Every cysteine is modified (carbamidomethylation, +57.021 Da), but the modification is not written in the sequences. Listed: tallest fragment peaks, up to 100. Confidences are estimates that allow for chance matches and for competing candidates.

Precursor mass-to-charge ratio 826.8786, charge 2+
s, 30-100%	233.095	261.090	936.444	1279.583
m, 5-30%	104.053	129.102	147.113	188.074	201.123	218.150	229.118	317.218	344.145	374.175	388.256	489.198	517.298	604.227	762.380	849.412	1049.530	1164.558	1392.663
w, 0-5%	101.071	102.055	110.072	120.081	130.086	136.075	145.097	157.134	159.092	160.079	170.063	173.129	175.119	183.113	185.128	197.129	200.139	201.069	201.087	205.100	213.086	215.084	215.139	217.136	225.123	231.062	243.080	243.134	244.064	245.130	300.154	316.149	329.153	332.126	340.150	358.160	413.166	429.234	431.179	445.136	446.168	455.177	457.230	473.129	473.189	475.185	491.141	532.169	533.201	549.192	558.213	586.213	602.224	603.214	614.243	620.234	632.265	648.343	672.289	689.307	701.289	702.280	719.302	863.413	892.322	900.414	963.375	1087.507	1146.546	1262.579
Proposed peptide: MEIDDLSSNMEAVAK
Conf.: near certain
Chemical formula: C67H113N17O27S2
Calculated monoisotopic mass: 1651.7433 Da
Precursor error: -0.4 ppm
Matched intensity: 82%
Marked peaks: 102.055 is imm(E), 104.053 is imm(M), 129.102 is y_1-H2O, 130.086 is y_1-NH3, 147.113 is y_1, 200.139 is y_2-H2O, 201.087 is internal EA, 201.123 is y_2-NH3, 215.139 is internal EI-CO, 218.150 is y_2, 225.123 is internal EI-H2O, 229.118 is internal ID, 231.062 is internal DD, 233.095 is a_2, 243.080 is b_2-H2O, 243.134 is internal EI, 261.090 is b_2, 300.154 is internal EAV, 316.149 is internal DLS, 317.218 is y_3, 332.126 is internal MEA, 340.150 is internal EID-H2O, 344.145 is internal IDD, 358.160 is internal EID, 374.175 is b_3, 388.256 is y_4, 431.179 is internal DDLS, 446.168 is internal NMEA, 457.230 is internal IDDL, 473.189 is internal EIDD, 489.198 is b_4, 517.298 is y_5, 586.213 is b_5-H2O, 604.227 is b_5, 648.343 is y_6, 762.380 is y_7, 849.412 is y_8, 936.444 is y_9, 1049.530 is y_10, 1146.546 is y_11-H2O, 1164.558 is y_11, 1279.583 is y_12, 1392.663 is y_13

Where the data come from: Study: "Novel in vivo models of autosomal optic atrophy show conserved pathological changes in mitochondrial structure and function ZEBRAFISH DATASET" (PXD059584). Biological source: Danio rerio. The sample: material: larval heads. The protein sample was treated with trypsin for digestion. The measurements were made on Q Exactive. Peaks come from MaxQuant's processed lists, in which most multiply charged fragments are given as 1+.